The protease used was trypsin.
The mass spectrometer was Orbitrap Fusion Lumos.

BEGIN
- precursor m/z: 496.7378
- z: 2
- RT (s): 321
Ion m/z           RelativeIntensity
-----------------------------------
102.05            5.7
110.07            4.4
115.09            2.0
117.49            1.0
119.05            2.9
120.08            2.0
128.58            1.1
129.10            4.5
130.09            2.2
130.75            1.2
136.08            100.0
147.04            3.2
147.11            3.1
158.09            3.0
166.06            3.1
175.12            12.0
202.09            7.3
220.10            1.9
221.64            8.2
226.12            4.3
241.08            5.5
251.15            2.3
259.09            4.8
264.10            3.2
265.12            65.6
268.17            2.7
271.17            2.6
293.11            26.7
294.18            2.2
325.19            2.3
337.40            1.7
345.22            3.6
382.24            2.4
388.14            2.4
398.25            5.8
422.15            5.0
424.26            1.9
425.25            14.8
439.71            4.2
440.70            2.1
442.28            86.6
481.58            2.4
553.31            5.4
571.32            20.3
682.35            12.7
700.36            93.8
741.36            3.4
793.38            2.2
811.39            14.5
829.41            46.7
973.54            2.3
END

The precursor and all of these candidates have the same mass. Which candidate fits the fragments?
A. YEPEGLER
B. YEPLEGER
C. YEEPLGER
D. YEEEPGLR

Answer: D, YEEEPGLR. Match counts for b and y ions: 4 for A, 4 for B, 6 for C and 9 for D.

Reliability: firm
Ions assigned: 175.12: y1+, 345.22: y3+, 442.28: y4+, 221.64: y4++, 571.32: y5+, 700.36: y6+, 829.41: y7+, 293.11: b2+, 422.15: b3+, 158.09: y1-NH3+, 271.17: y2-NH3+, 425.25: y4-NH3+, 553.31: y5-H2O+, 682.35: y6-H2O+, 811.39: y7-H2O+, 265.12: a2+, 241.08: int(EE-H2O), 259.09: int(EE), 268.17: int(PGL), 102.05: imm. E, 136.08: imm. Y